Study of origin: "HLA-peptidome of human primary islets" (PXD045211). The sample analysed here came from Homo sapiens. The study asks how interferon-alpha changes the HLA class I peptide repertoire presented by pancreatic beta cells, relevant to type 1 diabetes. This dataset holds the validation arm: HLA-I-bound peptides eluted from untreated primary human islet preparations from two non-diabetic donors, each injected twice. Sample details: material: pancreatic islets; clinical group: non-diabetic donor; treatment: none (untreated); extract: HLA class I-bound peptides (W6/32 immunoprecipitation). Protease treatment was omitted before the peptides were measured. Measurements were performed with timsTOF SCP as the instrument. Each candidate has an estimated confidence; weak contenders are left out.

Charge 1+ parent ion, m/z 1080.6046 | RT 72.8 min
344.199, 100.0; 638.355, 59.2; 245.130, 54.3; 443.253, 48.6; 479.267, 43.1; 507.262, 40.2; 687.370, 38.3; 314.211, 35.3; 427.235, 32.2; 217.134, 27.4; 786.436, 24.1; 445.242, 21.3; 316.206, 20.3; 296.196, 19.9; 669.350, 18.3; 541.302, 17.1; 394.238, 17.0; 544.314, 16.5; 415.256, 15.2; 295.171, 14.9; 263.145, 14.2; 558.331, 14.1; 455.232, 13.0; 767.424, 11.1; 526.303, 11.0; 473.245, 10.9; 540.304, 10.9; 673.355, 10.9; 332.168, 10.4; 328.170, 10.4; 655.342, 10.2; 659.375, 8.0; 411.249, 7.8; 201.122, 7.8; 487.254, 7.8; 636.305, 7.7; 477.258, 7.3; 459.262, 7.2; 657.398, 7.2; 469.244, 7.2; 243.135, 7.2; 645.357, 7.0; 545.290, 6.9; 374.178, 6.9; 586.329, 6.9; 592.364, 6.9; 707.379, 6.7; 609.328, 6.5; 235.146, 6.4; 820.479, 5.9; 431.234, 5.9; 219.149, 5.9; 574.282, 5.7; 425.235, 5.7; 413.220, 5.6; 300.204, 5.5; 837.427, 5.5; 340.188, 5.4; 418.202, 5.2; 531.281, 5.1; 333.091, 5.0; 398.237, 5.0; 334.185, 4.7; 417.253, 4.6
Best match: SLLEPFVYL [99%]
Modified residues: none; Formula: C54H81N9O14; Explained intensity: 50%; Bond coverage: 6 of 8; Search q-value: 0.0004; Species: Homo sapiens; Observed mass: 1079.597 Da; Residues whose order the peaks leave open: S1-L2, Y8-L9
Assignments: internal-PFV = 344.199, y5 = 638.355, b4 = 443.253, internal-PFVY = 507.262, b6 = 687.370, b3 = 314.211, b7 = 786.436, b6-18 = 669.350, y4 = 541.302, y3 = 394.238, a4 = 415.256, y2 = 295.171, y6 = 767.424, internal-EPFV = 473.245, b5 = 540.304, a6 = 659.375, b2 = 201.122, internal-LEPF = 487.254, internal-EPF = 374.178, b4-18 = 425.235, internal-LEP = 340.188